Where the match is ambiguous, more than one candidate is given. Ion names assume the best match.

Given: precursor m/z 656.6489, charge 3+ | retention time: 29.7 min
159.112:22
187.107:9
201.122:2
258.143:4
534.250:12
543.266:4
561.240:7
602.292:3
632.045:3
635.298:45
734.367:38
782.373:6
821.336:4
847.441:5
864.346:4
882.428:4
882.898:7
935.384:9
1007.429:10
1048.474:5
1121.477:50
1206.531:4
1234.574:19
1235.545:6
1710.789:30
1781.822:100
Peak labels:
m/z 534.250: y5
m/z 635.298: y6
m/z 734.367: y7
m/z 847.441: y8
m/z 782.373: y14^2
m/z 1710.789: y15
m/z 1781.822: y16
m/z 187.107: b2
m/z 258.143: b3
m/z 1007.429: b9
m/z 1121.477: b10
m/z 561.240: b10^2
m/z 1234.574: b11
m/z 882.898: y16-17^2
m/z 159.112: a2
m/z 201.122: int. VT
Peptide call: SVAFDRDSENIVTGSNEK
Posterior probability: 90%
Could also be: none found
Chemical formula: C81H130N24O33
Theoretical neutral mass: 1966.9232 Da
Precursor error: +0.8 ppm
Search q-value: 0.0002
Species: Drosophila melanogaster
Order not fixed by the main ion series: S1-V2, D5-E9, G14-K18

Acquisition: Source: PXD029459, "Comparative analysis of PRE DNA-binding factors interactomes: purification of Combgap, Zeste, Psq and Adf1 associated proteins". Organism: Drosophila melanogaster. Sample details: strain: S2 cells; material: nuclear extract; extract: immunoprecipitation eluate. Enzymatic digestion was performed using trypsin. The instrument in this experiment was Orbitrap Fusion Lumos.